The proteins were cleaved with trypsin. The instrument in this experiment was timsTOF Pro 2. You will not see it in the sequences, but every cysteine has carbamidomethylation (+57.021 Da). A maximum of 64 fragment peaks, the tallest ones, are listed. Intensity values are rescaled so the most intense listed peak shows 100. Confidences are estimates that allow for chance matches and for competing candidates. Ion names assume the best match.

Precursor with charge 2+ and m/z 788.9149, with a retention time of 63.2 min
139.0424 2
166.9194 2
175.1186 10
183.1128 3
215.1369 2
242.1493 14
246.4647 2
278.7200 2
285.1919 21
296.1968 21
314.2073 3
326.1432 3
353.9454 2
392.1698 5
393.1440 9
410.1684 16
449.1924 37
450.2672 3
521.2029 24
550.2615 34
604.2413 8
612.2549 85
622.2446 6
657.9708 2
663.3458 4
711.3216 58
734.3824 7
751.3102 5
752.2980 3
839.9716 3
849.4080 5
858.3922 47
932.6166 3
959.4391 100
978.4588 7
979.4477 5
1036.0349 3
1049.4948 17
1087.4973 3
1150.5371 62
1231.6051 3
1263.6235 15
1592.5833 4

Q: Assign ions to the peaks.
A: 175.1186 = y1 +R | 550.2615 = y4 +PYD | 663.3458 = y5 +L | 734.3824 = y6 +A | 849.4080 = y7 +D | 978.4588 = y8 +E | 1049.4948 = y9 +A | 1150.5371 = y10 +T | 1263.6235 = y11 +I | 314.2073 = b3 +VTI | 183.1128 = b2-H2O | 296.1968 = b3-H2O

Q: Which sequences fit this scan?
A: VTIITAEDALPYDR
Probability correct: 99%

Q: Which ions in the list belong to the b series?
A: b3.

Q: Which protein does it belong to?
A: Rieske domain-containing protein (GSPATT00006516001, A0C5F0), residues 198 to 211.

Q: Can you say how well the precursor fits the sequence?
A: We calculate m/z 788.9145, so the error is +0.5 ppm.